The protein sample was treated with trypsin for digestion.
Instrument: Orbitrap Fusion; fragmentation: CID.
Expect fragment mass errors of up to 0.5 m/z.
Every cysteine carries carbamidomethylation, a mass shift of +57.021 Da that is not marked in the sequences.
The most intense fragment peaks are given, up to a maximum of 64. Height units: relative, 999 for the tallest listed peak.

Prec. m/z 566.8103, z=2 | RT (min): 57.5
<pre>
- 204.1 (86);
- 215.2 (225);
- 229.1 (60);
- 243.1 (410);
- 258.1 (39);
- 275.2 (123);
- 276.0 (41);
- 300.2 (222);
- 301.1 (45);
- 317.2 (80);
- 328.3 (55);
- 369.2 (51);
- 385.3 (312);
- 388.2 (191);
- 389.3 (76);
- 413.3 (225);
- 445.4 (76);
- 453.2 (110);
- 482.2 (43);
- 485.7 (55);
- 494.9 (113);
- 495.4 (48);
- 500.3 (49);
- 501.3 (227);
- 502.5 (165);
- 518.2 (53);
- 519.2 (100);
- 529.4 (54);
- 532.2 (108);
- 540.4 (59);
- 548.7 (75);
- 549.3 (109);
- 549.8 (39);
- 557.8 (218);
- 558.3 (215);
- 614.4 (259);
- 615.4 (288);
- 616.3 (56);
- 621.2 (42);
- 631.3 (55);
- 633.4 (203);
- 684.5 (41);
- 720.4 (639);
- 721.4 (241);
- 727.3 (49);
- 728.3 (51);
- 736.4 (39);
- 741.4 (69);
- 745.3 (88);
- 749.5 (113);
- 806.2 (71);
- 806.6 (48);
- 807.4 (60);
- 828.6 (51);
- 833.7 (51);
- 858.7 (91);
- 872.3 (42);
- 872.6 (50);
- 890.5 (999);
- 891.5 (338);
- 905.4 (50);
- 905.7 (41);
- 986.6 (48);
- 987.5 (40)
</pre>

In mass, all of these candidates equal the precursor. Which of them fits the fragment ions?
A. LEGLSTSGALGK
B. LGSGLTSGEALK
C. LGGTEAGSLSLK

Answer: A
Ion types: b and y; matched: 15 for A, 5 for B and 5 for C.

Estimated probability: 0.99
Annotated peaks: 204.1 [y2], 215.2 [a2], 243.1 [b2], 300.2 [b3], 317.2 [y3], 385.3 [a4], 388.2 [y4], 413.3 [b4], 445.4 [y5], 482.2 [b5-H2O], 500.3 [b5], 501.3 [y11-H2O++], 532.2 [y6], 557.8 [precursor-H2O++], 615.4 [y7-H2O], 633.4 [y7], 720.4 [y8], 721.4 [y8 13C], 727.3 [b8-H2O], 745.3 [b8], 872.6 [y10-H2O], 890.5 [y10], 891.5 [y10 13C], 986.6 [b11]